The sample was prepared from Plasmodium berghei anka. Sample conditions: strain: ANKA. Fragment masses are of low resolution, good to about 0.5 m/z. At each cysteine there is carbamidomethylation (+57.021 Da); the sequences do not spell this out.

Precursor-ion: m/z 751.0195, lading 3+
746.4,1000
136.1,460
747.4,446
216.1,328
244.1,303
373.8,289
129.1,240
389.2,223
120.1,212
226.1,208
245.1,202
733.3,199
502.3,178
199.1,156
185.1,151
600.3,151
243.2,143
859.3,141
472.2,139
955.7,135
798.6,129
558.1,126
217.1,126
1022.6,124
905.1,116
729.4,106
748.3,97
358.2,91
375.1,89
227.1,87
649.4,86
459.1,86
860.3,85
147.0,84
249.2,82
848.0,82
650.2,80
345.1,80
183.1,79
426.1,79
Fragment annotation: 147.0 = y1, 389.2 = y3, 502.3 = y4, 649.4 = y5, 746.4 = y6, 1022.6 = y8, 244.1 = b2, 345.1 = b3, 459.1 = b4, 129.1 = y1-H2O, 729.4 = y6-NH3, 798.6 = y13-H3PO4^2+, 905.1 = y15-H3PO4^2+, 955.7 = y16-H3PO4^2+, 226.1 = b2-H2O, 216.1 = a2, 373.8 = y6^2+ or y9-H2O^3+, 558.1 = b5 or b9^2+, 120.1 = imm(F), 136.1 = imm(Y), 747.4 = y6 isotope
Sequence: NETNVS(ph)QNFDYLPFINKK 99%
Chemical formula: C98H148N25O34P | Error: +0.4 ppm | Matched intensity: 69% | Residues the ladder does not order: N1-E2, V5-D10, Y11-L12, N16-K17